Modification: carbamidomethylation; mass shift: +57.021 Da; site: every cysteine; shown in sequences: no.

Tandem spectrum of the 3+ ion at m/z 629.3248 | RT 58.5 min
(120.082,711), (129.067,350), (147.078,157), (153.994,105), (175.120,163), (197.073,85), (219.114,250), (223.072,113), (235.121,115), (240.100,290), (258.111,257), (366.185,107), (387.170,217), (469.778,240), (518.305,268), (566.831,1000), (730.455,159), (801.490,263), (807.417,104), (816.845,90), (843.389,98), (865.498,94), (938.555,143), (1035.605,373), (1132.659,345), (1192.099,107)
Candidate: EQFAFMPPHALTLLDR (high)
Mods: none; Calculated monoisotopic mass: 1884.9556 Da; Share of listed intensity explained: 79%; Bonds covered: 7 of 15; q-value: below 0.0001; Protein match: Cyclin-dependent kinase 12 (LOC113492083, A0A7E5VA88); Location: 758-773
Identified fragments: y10++ = 566.831; imm F = 120.082; y9 = 1035.605; y10 = 1132.659; b2-H2O = 240.100; y9++ = 518.305; y7 = 801.490; b2 = 258.111; internal-FA = 219.114; y8++ = 469.778; b3-H2O = 387.170; y1 = 175.120; y6 = 730.455; y8 = 938.555; internal-PH = 235.121; internal-FAF = 366.185

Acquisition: The biological source of the sample is Trichoplusia ni. Sample details: strain: High Five cells; material: purified recombinant human UBR4/KCMF1/CALM1 complex with copurified insect proteins; extract: HisTrap affinity and size-exclusion purification. The protease here was trypsin. The peptide ions were fragmented by HCD; the mass spectrometer was Orbitrap Exploris 480.